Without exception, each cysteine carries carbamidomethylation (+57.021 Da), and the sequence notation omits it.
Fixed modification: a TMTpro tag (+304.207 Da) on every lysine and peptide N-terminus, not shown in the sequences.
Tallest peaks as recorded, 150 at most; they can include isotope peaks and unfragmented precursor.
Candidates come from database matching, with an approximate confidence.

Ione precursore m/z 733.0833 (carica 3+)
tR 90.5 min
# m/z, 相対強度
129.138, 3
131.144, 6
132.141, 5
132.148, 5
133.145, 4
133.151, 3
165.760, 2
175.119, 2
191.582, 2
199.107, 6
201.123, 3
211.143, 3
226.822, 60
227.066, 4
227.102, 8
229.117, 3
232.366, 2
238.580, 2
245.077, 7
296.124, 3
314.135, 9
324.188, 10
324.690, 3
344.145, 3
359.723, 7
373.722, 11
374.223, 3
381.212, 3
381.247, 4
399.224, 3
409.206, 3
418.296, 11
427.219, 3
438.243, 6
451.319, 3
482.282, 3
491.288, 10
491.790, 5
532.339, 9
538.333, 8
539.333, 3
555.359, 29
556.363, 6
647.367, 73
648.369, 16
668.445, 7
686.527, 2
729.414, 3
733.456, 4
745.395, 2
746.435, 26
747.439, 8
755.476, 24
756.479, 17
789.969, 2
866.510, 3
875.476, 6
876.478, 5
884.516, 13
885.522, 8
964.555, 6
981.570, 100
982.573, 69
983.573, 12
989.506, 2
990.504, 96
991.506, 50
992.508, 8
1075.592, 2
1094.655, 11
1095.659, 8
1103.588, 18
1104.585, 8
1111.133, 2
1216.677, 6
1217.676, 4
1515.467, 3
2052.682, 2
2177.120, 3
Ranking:
1) LNDVEDILPESLPLGIR (prob. 0.99)
Mods: only the fixed ones | Formula: C92[13C]7H166N22[15N]2O31 | Calculated monoisotopic mass: 2196.2326 Da | Explained intensity: 84%
Fragment matches: 175.119 (y1); 555.359 (y5); 668.445 (y6); 755.476 (y7); 884.516 (y8); 981.570 (y9); 491.288 (y9(2+)); 1094.655 (y10); 418.296 (b1); 532.339 (b2); 647.367 (b3); 746.435 (b4); 875.476 (b5); 990.504 (b6); 1103.588 (b7); 1216.677 (b8); 538.333 (y5-NH3); 866.510 (y8-H2O); 482.282 (y9-H2O(2+)); 729.414 (b4-NH3); 1075.592 (a7); 199.107 (PE-CO internal); 201.123 (SL internal); 211.143 (LP internal); 227.066 (ED-H2O internal); 227.102 (PE internal); 229.117 (VE internal); 245.077 (ED internal); 296.124 (PES-H2O internal); 314.135 (PES internal); 344.145 (DVE internal); 381.247 (LPLG internal); 427.219 (LPES internal); 129.138 (reporter); 131.144 (reporter); 132.141 (reporter); 132.148 (reporter); 133.145 (reporter); 133.151 (reporter); 491.790 (y9(2+)+i); 539.333 (y5-NH3+i); 556.363 (y5+i); 648.369 (b3+i); 747.439 (b4+i); 756.479 (y7+i); 876.478 (b5+i); 885.522 (y8+i); 982.573 (y9+i); 983.573 (y9+2i); 991.506 (b6+i); 992.508 (b6+2i); 1095.659 (y10+i); 1104.585 (b7+i); 1217.676 (b8+i)

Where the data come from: The protease here was trypsin. Instrument: Orbitrap Fusion Lumos.